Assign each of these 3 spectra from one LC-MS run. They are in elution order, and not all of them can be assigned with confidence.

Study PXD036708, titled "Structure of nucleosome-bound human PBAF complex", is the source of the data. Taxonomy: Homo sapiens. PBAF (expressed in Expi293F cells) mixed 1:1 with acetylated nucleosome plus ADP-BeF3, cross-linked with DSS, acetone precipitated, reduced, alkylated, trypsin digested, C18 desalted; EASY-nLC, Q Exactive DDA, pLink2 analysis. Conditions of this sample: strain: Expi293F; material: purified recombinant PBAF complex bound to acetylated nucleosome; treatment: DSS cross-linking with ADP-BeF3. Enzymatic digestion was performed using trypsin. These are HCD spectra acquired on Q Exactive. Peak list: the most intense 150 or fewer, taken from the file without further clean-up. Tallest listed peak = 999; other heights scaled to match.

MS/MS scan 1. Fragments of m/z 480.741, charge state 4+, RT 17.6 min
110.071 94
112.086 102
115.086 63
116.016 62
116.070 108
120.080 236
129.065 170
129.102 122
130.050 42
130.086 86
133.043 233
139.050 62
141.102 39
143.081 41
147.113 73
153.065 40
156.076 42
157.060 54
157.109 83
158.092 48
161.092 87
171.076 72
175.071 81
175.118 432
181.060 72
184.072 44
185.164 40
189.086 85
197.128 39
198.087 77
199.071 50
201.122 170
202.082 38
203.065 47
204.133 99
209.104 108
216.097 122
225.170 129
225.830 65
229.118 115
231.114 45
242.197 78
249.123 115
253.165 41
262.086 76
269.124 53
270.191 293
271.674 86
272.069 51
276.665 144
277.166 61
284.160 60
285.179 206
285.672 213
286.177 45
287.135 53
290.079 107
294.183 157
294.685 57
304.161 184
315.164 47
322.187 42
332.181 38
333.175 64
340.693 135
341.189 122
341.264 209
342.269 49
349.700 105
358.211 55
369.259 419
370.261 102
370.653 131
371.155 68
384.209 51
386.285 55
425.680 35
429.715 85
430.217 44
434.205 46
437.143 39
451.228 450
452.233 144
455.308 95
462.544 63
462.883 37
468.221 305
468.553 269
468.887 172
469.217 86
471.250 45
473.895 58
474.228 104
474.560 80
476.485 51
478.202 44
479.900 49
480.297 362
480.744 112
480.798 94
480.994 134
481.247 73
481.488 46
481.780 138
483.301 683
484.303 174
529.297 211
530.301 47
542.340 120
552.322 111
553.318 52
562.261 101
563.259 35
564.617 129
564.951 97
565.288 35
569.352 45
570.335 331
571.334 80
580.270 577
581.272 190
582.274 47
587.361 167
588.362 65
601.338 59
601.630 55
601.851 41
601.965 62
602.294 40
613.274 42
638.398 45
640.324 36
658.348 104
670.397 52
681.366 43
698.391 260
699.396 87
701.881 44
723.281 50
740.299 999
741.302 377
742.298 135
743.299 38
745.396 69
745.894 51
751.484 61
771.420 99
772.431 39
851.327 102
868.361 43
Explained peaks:
m/z 147.113: y1
m/z 638.398: y6
m/z 751.484: y7
m/z 601.338: y11^2
m/z 701.881: y13^2
m/z 745.396: y14^2
m/z 564.617: y16^3
m/z 229.118: b2
m/z 129.102: y1-H2O
m/z 130.086: y1-NH3
m/z 286.177: y3-NH3
m/z 201.122: a2
m/z 476.485: p-NH3^4
m/z 480.744: p^4
m/z 110.071: imm. H
m/z 480.994: p^4 M+1
m/z 481.247: p^4 M+2
m/z 564.951: y16^3 M+1
m/z 565.288: y16^3 M+2
m/z 745.894: y14^2 M+1
Rank 1: VEDSSSNGQAH[Carbamidomethyl]IHVVGVK
Confidence: very low, 35%
Precursor neutral mass: 1918.935 Da

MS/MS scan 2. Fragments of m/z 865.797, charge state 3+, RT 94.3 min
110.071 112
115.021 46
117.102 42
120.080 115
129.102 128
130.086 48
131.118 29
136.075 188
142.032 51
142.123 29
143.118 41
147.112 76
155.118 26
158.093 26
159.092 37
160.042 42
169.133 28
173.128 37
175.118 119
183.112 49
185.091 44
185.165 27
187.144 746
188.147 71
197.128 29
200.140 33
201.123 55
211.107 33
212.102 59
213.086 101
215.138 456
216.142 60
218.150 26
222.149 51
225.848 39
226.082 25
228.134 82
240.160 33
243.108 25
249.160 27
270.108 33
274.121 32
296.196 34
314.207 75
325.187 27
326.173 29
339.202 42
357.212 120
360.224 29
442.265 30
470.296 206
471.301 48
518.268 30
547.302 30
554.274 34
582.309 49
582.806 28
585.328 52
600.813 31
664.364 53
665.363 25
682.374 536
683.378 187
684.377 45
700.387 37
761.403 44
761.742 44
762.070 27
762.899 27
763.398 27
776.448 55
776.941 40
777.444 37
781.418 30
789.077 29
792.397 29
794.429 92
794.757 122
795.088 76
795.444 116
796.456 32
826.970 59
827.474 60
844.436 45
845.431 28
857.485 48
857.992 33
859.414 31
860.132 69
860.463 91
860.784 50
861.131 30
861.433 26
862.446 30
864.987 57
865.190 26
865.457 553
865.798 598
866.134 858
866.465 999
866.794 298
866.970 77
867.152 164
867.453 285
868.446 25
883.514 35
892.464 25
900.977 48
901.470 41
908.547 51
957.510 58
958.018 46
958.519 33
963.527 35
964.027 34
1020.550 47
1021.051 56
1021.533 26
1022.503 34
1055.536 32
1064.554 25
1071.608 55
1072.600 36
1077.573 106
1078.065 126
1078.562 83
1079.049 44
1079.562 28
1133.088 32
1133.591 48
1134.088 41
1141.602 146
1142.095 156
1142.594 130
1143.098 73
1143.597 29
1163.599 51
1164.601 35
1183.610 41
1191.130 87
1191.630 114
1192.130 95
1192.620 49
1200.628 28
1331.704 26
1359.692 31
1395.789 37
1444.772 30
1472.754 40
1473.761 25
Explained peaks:
m/z 147.112: y1
m/z 357.212: y3
m/z 470.296: y4
m/z 585.328: y5
m/z 682.374: y6
m/z 908.547: y8
m/z 1071.608: y9
m/z 1395.789: y12
m/z 776.448: y13^2
m/z 826.970: y14^2
m/z 883.514: y15^2
m/z 963.527: y16^2
m/z 1020.550: y17^2
m/z 1077.573: y18^2
m/z 1141.602: y19^2
m/z 761.403: y19^3
m/z 1191.130: y20^2
m/z 794.429: y20^3
m/z 215.138: b2
m/z 314.207: b3
m/z 442.265: b4
m/z 1200.628: b10
m/z 600.813: b10^2
m/z 762.899: b13^2
m/z 844.436: b14^2
m/z 900.977: b15^2
m/z 957.510: b16^2
m/z 129.102: y1-H2O
m/z 130.086: y1-NH3
m/z 339.202: y3-H2O
m/z 664.364: y6-H2O
m/z 1133.088: y19-NH3^2
m/z 197.128: b2-H2O
m/z 296.196: b3-H2O
m/z 892.464: b15-NH3^2
m/z 187.144: a2
m/z 860.132: p-NH3^3
m/z 865.798: p^3
m/z 183.112: int(ID[Dehydrated]-CO)
m/z 185.091: int(PD-CO)
m/z 200.140: int(VQ-CO)
m/z 211.107: int(ID[Dehydrated])
m/z 212.102: int(PN)
m/z 213.086: int(PD)
m/z 228.134: int(VQ)
m/z 243.108: int(QN)
m/z 274.121: int(C[Carbamidomethyl]L)
m/z 325.187: int(PNI)
m/z 326.173: int(IPD)
m/z 136.075: imm. Y
m/z 188.147: a2 M+1
m/z 216.142: b2 M+1
m/z 471.301: y4 M+1
m/z 665.363: y6-H2O M+1
m/z 683.378: y6 M+1
m/z 684.377: y6 M+2
m/z 761.742: y19^3 M+1
m/z 762.070: y19^3 M+2
m/z 763.398: b13^2 M+1
m/z 794.757: y20^3 M+1
m/z 795.088: y20^3 M+2
m/z 827.474: y14^2 M+1
m/z 860.463: p-NH3^3 M+1
m/z 866.134: p^3 M+1
m/z 866.465: p^3 M+2
m/z 866.794: p^3 M+3
m/z 958.018: b16^2 M+1
m/z 958.519: b16^2 M+2
m/z 964.027: y16^2 M+1
m/z 1021.051: y17^2 M+1
m/z 1078.065: y18^2 M+1
m/z 1078.562: y18^2 M+2
m/z 1133.591: y19-NH3^2 M+1
m/z 1134.088: y19-NH3^2 M+2
m/z 1142.095: y19^2 M+1
m/z 1142.594: y19^2 M+2
m/z 1143.098: y19^2 M+3
m/z 1191.630: y20^2 M+1
m/z 1192.130: y20^2 M+2
Rank 1: TLVQNNC[Carbamidomethyl]LTRPNIYLIPDID[Dehydrated]LK
Confidence: fairly high, 90%
Modifications: carbamidomethylation on C7 and dehydration on D20
Source protein: SWI/SNF complex subunit SMARCC1 (SMARCC1, Q92922)
Protein positions: 158-179
Precursor neutral mass: 2594.369 Da
Residues the ladder does not order: T1-L2, P11-I13, D20-L21

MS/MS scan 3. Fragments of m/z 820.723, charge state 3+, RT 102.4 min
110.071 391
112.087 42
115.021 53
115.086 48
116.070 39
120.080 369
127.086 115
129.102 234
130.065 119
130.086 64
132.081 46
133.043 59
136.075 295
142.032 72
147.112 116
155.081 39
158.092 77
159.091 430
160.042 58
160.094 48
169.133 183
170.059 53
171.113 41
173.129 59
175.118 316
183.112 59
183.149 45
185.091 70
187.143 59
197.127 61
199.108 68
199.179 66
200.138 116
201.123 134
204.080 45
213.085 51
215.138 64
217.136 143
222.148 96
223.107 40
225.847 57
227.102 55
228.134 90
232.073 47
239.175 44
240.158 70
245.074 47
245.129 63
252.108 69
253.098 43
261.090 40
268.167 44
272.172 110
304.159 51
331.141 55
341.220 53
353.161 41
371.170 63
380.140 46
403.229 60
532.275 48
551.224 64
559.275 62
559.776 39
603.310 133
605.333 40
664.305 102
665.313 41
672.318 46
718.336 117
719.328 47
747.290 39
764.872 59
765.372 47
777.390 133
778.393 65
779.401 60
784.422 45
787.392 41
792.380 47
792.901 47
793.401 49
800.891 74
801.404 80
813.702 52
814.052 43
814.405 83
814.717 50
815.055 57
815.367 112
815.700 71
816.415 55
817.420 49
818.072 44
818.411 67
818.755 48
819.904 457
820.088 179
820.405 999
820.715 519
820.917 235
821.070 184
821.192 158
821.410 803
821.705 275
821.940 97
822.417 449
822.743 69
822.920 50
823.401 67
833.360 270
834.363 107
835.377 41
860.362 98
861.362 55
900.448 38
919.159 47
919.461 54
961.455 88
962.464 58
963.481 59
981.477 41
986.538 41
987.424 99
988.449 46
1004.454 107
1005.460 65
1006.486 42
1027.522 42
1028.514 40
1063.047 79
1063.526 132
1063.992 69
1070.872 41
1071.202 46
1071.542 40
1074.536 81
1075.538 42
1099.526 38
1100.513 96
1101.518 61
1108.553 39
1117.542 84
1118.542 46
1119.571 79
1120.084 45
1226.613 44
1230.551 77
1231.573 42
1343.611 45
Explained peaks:
m/z 175.118: y1
m/z 304.159: y2
m/z 403.229: y3
m/z 532.275: y4
m/z 603.310: y5
m/z 718.336: y6
m/z 833.360: y7
m/z 1004.454: y8
m/z 1117.542: y9
m/z 559.275: y9^2
m/z 800.891: y13^2
m/z 245.129: b2
m/z 747.290: b6
m/z 860.362: b7
m/z 1230.551: b10
m/z 1343.611: b11
m/z 814.405: b13^2
m/z 158.092: y1-NH3
m/z 815.367: y7-H2O
m/z 987.424: y8-NH3
m/z 1099.526: y9-H2O
m/z 1100.513: y9-NH3
m/z 792.380: y13-NH3^2
m/z 217.136: a2
m/z 814.717: p-H2O^3
m/z 820.715: p^3
m/z 353.161: int(PSW-H2O)
m/z 371.170: int(PSW)
m/z 112.087: imm. R-NH3
m/z 159.091: imm. W
m/z 160.094: imm. W M+1
m/z 559.776: y9^2 M+1
m/z 815.055: p-H2O^3 M+1
m/z 834.363: y7 M+1
m/z 861.362: b7 M+1
m/z 1005.460: y8 M+1
m/z 1101.518: y9-NH3 M+1
m/z 1118.542: y9 M+1
Rank 1: LMEEDELPSWIIK[Carbamyl]DDAEVER
Confidence: fairly high, 90%
Modifications: carbamylation on K13
Precursor neutral mass: 2459.147 Da
Residues the ladder does not order: L1-M2, E3-E6, P8-W10